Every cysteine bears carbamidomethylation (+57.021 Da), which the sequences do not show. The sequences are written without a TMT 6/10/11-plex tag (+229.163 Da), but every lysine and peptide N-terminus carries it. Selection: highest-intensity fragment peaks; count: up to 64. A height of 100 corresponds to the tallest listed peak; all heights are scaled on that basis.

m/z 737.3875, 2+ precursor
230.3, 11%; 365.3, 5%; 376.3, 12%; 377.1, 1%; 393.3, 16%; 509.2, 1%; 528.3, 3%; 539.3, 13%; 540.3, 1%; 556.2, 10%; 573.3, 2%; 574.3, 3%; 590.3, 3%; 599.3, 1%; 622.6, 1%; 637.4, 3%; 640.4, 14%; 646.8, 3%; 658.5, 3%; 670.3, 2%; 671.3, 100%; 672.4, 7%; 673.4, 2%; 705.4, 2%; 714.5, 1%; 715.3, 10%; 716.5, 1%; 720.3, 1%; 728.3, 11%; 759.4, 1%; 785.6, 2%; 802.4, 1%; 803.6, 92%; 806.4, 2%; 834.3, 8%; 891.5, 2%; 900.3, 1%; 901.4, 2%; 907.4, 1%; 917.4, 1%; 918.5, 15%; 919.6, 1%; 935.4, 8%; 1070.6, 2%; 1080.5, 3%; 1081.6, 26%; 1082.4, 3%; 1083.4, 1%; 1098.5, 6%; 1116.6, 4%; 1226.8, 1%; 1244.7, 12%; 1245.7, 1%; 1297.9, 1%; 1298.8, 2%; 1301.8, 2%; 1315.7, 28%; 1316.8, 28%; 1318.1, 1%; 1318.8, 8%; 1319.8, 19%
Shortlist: {"YYDYTYK": 0.99}
Modified residues: only the fixed ones
Chemical formula: C66[13C]8H102N10[15N]2O19
Calculated mass: 1472.7593 Da
Mass error: +0.8 ppm
Matched intensity: 68%
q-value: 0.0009
Taxon: Paratrimastix pyriformis
Measured neutral mass: 1472.760 Da
Termini: one end was not made by the enzyme
Order taken from the database: none
Labelled peaks: 376.3 -> y1, 539.3 -> y2, 640.4 -> y3, 803.6 -> y4, 918.5 -> y5, 1081.6 -> y6, 393.3 -> b1, 556.2 -> b2, 671.3 -> b3, 834.3 -> b4, 935.4 -> b5, 1098.5 -> b6, 1080.5 -> b6-H2O, 365.3 -> a1, 528.3 -> a2, 806.4 -> a4, 728.3 -> prec-H2O²⁺, 540.3 -> y2 iso1, 672.4 -> b3 iso1, 919.6 -> y5 iso1, 1082.4 -> y6 iso1

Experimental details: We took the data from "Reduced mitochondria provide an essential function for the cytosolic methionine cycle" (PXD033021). Sample organism: Paratrimastix pyriformis. Experimental condition: material: cells; tmt channels: differential centrifugation subcellular fractions (LOPIT). Digestion was done with trypsin. Spectra were acquired by CID fragmentation; the instrument was Orbitrap Fusion. Fragment m/z values are accurate only to about 0.5.